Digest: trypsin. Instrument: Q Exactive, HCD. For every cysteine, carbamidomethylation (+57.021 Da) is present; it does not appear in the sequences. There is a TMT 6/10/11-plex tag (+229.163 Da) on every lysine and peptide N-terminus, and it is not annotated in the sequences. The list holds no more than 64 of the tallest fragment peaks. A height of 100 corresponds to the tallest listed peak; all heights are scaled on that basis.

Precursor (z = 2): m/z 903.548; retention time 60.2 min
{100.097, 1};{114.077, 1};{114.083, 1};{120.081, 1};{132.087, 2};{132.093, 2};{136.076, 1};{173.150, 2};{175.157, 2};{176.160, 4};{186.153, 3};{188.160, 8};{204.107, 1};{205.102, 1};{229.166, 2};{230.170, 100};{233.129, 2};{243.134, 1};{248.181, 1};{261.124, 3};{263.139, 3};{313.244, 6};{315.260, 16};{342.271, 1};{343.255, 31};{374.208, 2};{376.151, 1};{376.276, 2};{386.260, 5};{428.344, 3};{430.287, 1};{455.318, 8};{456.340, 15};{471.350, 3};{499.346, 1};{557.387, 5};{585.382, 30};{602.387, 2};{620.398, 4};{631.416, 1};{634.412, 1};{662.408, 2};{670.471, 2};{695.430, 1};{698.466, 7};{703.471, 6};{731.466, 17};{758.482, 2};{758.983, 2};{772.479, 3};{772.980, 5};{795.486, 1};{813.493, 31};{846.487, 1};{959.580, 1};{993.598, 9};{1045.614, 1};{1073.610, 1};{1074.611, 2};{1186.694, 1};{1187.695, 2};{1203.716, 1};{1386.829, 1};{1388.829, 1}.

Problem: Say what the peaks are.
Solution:
mz,ion
263.139,y2
620.398,y3
993.598,y6
343.255,b1
456.340,b2
585.382,b3
698.466,b4
813.493,b5
1073.610,b7
1186.694,b8
772.479,b9²⁺
602.387,y3-H2O
795.486,b5-H2O
315.260,a1
428.344,a2
557.387,a3
670.471,a4
1045.614,a7
233.129,int PY-CO
243.134,int LE
261.124,int PY
374.208,int PYL
376.151,int DPY
455.318,int KP
471.350,int LK
634.412,int YLK
731.466,int PYLK
120.081,Imm-F
136.076,Imm-Y
230.170,intact tag
772.980,b9²⁺ M+1
1187.695,b8 M+1

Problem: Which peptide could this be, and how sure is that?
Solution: LLEIDPYLKPF
Certainty: secure, 99%

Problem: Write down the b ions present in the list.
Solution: b1, b2, b3, b4, b5, b7, b8 and b9.